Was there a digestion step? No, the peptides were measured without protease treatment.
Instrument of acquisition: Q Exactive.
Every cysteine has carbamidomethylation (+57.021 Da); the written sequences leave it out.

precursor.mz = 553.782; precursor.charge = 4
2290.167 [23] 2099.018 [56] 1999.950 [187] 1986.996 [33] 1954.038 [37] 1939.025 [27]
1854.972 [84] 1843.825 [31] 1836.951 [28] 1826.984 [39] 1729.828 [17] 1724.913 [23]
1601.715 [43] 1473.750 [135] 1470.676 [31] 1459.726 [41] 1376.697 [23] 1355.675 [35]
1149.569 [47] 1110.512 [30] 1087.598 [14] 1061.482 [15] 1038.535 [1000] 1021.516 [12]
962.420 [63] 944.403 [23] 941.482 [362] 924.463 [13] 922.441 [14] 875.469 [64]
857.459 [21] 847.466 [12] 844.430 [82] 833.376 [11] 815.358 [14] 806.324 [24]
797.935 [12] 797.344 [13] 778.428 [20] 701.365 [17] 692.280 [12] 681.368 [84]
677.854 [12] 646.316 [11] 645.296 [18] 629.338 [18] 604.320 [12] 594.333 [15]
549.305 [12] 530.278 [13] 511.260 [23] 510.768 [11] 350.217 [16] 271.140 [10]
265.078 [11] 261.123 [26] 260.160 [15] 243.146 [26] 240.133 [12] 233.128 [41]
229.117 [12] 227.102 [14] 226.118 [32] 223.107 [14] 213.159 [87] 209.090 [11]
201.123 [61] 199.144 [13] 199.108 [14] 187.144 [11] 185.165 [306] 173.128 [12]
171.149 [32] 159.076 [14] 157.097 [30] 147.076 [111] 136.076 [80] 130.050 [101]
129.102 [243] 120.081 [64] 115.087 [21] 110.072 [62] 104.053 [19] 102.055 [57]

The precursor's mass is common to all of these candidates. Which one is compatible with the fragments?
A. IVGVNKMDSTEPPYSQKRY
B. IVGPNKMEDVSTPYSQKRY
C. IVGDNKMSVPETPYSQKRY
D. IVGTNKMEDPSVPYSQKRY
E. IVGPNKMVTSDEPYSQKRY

Choose A, IVGVNKMDSTEPPYSQKRY. Matched b and y ions: 14 for A, 7 for B, 7 for C, 7 for D and 7 for E.

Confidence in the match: firm
What each peak is: {"imm(E)": 102.055, "imm(M)": 104.053, "internal-VG-CO": 129.102, "imm(Y)": 136.076, "internal-VG": 157.097, "a2": 185.165, "internal-EP-CO": 199.108, "internal-EP-H2O": 209.090, "b2": 213.159, "internal-EP": 227.102, "internal-PY-CO": 233.128, "internal-NK": 243.146, "internal-PY": 261.123, "internal-GVN": 271.140, "y8-H2O 2+": 510.768, "y8-NH3 2+": 511.260, "y4": 594.333, "y5": 681.368, "internal-PPYSQK": 701.365, "y6": 844.430, "b8": 857.459, "y15 2+": 922.441, "y7-NH3": 924.463, "y7": 941.482, "y8-NH3": 1021.516, "y8": 1038.535, "y9-H2O": 1149.569, "y11": 1355.675, "y12": 1470.676, "y13": 1601.715, "y14": 1729.828, "y17": 1999.950, "y18": 2099.018}